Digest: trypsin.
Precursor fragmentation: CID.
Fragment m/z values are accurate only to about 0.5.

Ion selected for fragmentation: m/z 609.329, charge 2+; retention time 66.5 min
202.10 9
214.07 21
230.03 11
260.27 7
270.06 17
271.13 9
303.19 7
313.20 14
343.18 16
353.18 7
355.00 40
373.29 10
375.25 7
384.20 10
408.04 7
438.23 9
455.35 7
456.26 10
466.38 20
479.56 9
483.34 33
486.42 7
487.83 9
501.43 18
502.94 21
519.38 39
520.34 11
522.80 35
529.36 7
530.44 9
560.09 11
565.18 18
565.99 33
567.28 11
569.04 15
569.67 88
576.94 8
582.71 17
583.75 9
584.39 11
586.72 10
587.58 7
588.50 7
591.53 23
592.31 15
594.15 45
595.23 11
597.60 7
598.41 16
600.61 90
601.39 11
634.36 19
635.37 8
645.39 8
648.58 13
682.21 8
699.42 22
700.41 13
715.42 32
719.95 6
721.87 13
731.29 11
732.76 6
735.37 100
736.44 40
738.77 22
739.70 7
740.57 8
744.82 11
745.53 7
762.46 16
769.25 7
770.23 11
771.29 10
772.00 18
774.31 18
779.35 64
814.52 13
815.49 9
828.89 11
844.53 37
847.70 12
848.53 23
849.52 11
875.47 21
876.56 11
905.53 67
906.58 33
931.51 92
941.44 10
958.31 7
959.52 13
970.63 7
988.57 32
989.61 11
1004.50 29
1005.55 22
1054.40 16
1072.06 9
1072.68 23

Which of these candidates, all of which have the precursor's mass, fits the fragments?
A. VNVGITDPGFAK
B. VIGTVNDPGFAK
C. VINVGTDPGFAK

A, i.e. VNVGITDPGFAK.

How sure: 99%
Annotation: 214.07 -> b2, 313.20 -> b3, 353.18 -> b4-NH3, 455.35 -> a5, 466.38 -> b5-NH3, 483.34 -> b5, 502.94 -> y10 2+, 519.38 -> y5, 520.34 -> y5 isotope, 584.39 -> b6, 600.61 -> precursor-H2O 2+, 634.36 -> y6, 635.37 -> y6 isotope, 699.42 -> b7, 700.41 -> b7 isotope, 735.37 -> y7, 736.44 -> y7 isotope, 848.53 -> y8, 849.52 -> y8 isotope, 905.53 -> y9, 906.58 -> y9 isotope, 1004.50 -> y10, 1005.55 -> y10 isotope